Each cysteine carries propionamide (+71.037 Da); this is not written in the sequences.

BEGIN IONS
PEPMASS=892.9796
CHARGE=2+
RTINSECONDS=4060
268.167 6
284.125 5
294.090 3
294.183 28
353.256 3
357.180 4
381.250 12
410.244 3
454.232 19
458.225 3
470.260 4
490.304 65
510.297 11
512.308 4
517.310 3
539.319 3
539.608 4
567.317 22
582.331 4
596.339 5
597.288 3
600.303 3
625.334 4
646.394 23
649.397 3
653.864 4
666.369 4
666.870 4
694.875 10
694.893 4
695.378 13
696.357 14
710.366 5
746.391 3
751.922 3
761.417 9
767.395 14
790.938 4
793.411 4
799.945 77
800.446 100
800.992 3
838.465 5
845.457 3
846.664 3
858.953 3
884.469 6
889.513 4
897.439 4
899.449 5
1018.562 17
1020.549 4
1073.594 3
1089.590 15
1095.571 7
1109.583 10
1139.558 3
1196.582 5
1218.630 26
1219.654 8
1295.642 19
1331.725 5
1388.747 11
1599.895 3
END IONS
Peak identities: 294.183 [y2+ +FK] | 490.304 [y4+ +PV] | 646.394 [y6+ +GV] | 761.417 [y7+ +D] | 889.513 [y8+ +K] | 1018.562 [y9+ +E] | 1089.590 [y10+ +A] | 1218.630 [y11+ +E] | 1331.725 [y12+ +L] | 666.369 [y12++] | 1388.747 [y13+ +G] | 694.875 [y13++] | 799.945 [y15++ +PL] | 284.125 [b3+ +ADP] | 454.232 [b5+ +LG] | 567.317 [b6+ +L] | 696.357 [b7+ +E] | 767.395 [b8+ +A] | 1139.558 [b11+ +EKD] | 1196.582 [b12+ +G] | 1295.642 [b13+ +V] | 746.391 [b15++ +PV] | 790.938 [y15-H2O++] | 539.319 [a6+] | 884.469 [precursor-NH3++] | 268.167 [int. PLG] | 381.250 [int. PLGL] | 458.225 [int. EAEK] | 510.297 [int. PLGLE] | 666.870 [y12++ isotope] | 695.378 [y13++ isotope] | 800.446 [y15++ isotope]
Shortlist:
- ADPLGLEAEKDGVPVFK | 0.99
Chemical formula: C81H129N19O26 | Matched intensity: 81% | Backbone bonds with an ion: 13 of 16 | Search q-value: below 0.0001 | Order taken from the database: A1-D2, P14-V15, F16-K17

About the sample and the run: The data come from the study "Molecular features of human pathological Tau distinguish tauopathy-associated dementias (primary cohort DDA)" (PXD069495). The sample was prepared from Homo sapiens. Cortex homogenised, sarkosyl-insoluble fraction isolated by ultracentrifugation, FASP trypsin digestion with acrylamide alkylation, C18 desalting; nanoElute C18 90 min gradient on timsTOF Pro in DDA-PASEF mode. Experimental condition: material: cerebral cortex; clinical group: Alzheimer disease; extract: sarkosyl-insoluble fraction. Digestion protease: trypsin. The measurements were made on timsTOF Pro.